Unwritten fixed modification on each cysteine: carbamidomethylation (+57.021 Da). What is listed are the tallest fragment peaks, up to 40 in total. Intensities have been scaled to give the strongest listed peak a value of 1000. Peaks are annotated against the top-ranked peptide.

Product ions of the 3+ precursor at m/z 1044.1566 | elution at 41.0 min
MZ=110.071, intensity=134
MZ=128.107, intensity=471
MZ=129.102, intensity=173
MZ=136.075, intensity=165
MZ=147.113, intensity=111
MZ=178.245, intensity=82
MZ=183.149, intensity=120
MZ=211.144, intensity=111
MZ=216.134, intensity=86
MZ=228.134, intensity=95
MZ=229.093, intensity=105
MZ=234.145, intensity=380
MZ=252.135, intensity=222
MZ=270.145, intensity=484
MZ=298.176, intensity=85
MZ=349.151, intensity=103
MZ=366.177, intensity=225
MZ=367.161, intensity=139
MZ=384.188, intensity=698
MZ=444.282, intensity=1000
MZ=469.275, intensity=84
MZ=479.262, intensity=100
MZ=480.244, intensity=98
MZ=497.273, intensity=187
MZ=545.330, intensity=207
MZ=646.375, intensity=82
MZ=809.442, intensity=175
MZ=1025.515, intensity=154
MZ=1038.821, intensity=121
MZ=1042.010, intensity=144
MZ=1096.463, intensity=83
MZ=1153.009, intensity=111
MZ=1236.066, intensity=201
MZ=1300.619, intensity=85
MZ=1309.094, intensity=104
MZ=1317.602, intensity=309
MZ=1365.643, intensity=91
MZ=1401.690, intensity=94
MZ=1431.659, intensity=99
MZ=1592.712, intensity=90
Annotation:
147.113,y1 +K
234.145,y2 +S
444.282,y4 +PL
545.330,y5 +T
646.375,y6 +T
809.442,y7 +Y
1025.515,y9 +TD
1401.690,y12 +TFQ
1042.010,y18++
1236.066,y22++
1317.602,y23++ +Y
270.145,b2 +[+42.0106]-LN
384.188,b3 +N
497.273,b4 +L
1592.712,b14
129.102,y1-H2O
216.134,y2-H2O
1309.094,y23-NH3++
1365.643,y24-NH3++
252.135,b2-H2O
366.177,b3-H2O
367.161,b3-NH3
479.262,b4-H2O
480.244,b4-NH3
1153.009,b20-NH3++
128.107,a1
469.275,a4
183.149,int. PL-CO
211.144,int. PL
228.134,int. NL
229.093,int. NN
298.176,int. PLS
110.071,Imm-H
136.075,Imm-Y
Proposed peptide: [+42.0106]-LNNLYSDADTRGTEHTFQTDYTTPLSK
Posterior probability: 0.65

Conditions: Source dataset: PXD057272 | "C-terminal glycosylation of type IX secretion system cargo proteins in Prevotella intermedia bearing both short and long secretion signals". Sample from Prevotella intermedia ATCC 25611 = DSM 20706. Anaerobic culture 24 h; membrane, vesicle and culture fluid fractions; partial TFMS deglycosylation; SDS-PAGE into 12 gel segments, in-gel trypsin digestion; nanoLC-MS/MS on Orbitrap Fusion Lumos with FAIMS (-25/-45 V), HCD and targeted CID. Recorded for this sample: strain: ATCC 25611; medium: brain-heart infusion and tryptic soy broth with hemin, vitamin K and cysteine; time: 24 h growth. enzyme=trypsin. What were the spectra measured on? Orbitrap Fusion Lumos.